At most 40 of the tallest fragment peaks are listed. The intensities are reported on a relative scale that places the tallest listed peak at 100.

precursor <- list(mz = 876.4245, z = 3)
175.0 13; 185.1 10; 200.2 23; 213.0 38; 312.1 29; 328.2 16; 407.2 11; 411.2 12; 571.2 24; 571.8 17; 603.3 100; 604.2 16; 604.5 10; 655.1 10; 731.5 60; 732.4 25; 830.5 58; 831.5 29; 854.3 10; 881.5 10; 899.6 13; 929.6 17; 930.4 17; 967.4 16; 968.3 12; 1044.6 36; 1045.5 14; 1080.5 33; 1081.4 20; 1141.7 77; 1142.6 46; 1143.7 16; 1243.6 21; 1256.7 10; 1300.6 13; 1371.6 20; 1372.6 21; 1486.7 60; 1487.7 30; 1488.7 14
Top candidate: AQEEMAH(cam)LLYGADPDVVQPMTVR [doubtful, 35%]; alternatively AQEEM(cam)AHLLYGADPDVVQPMTVR [doubtful, 20%]; alternatively AQEE(cam)MAHLLYGADPDVVQPMTVR [doubtful, 15%]; alternatively AQE(cam)EMAHLLYGADPDVVQPMTVR [doubtful, 5%]
Observed mass: 2626.252 Da
What each peak is (top candidate): 175.0 is y1 | 200.2 is b2 | 312.1 is b3-NH3 | 571.2 is b5-H2O | 603.3 is y5 | 604.2 is y5 13C | 731.5 is y6 | 732.4 is y6 13C | 830.5 is y7 | 831.5 is y7 13C | 854.3 is b7 | 899.6 is b16++ | 929.6 is y8 | 967.4 is b8 | 968.3 is b8 13C | 1044.6 is y9 | 1045.5 is y9 13C | 1080.5 is b9 | 1081.4 is b9 13C | 1141.7 is y10 | 1142.6 is y10 13C | 1243.6 is b10 | 1256.7 is y11 | 1300.6 is b11 | 1371.6 is b12 | 1372.6 is b12 13C | 1486.7 is b13 | 1487.7 is b13 13C

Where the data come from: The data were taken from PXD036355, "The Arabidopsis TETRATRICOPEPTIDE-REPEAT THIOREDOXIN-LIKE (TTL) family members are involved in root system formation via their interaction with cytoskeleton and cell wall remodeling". Sample source (organism): Arabidopsis thaliana. The study examines how TTL3 and related TTL family members in Arabidopsis control lateral root formation, brassinosteroid response and cell wall properties. For proteomics, TTL3-GFP complexes were immunoprecipitated from seedlings and compared with free GFP controls to identify interacting proteins. The sample: material: seedlings (2-week-old); extract: anti-GFP immunoprecipitate. Enzymatic digestion was performed using trypsin. Which instrument? Orbitrap Fusion. The fragment scans are low resolution (about ±0.5 m/z).